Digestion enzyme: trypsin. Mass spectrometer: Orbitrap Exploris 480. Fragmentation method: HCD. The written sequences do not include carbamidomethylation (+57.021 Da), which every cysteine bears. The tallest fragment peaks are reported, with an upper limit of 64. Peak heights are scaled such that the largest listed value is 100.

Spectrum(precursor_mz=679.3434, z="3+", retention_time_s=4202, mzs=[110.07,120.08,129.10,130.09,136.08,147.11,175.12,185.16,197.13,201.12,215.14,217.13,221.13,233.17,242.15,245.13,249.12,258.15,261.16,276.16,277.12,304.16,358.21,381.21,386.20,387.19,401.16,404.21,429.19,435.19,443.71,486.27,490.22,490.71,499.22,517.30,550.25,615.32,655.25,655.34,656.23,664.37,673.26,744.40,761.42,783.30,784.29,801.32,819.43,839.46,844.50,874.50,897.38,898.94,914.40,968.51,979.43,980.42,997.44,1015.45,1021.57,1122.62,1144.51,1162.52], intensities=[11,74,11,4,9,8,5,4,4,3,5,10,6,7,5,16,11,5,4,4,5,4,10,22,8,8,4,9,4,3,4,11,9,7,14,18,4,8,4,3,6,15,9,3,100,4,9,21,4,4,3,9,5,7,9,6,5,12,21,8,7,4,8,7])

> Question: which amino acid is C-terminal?
K = lysine.

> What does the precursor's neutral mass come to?
It is 2035.008 Da, since (m/z − 1.00728) × 3 gives that value.

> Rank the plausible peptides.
{"QYHEDQLTFIPFLQEK": 0.99}

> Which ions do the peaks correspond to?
{"147.11": "y1 +K", "276.16": "y2 +E", "404.21": "y3 +Q", "517.30": "y4 +L", "664.37": "y5 +F", "761.42": "y6 +P", "381.21": "y6(2+)", "874.50": "y7 +I", "1021.57": "y8 +F", "1122.62": "y9 +T", "429.19": "b3 +QYH", "673.26": "b5 +ED", "801.32": "b6 +Q", "401.16": "b6(2+)", "914.40": "b7 +L", "1015.45": "b8 +T", "1162.52": "b9 +F", "129.10": "y1-H2O", "130.09": "y1-NH3", "258.15": "y2-H2O", "386.20": "y3-H2O", "387.19": "y3-NH3", "744.40": "y6-NH3", "655.25": "b5-H2O", "656.23": "b5-NH3", "783.30": "b6-H2O", "784.29": "b6-NH3", "897.38": "b7-NH3", "997.44": "b8-H2O", "499.22": "b8-H2O(2+)", "1144.51": "b9-H2O", "197.13": "internal LT-H2O", "215.14": "internal LT", "217.13": "internal PF-CO", "221.13": "internal TF-CO", "233.17": "internal FI-CO", "242.15": "internal QL", "245.13": "internal PF", "249.12": "internal TF", "261.16": "internal FI", "358.21": "internal FIP", "486.27": "internal PFLQ", "615.32": "internal PFLQE", "110.07": "Imm-H", "120.08": "Imm-F", "136.08": "Imm-Y"}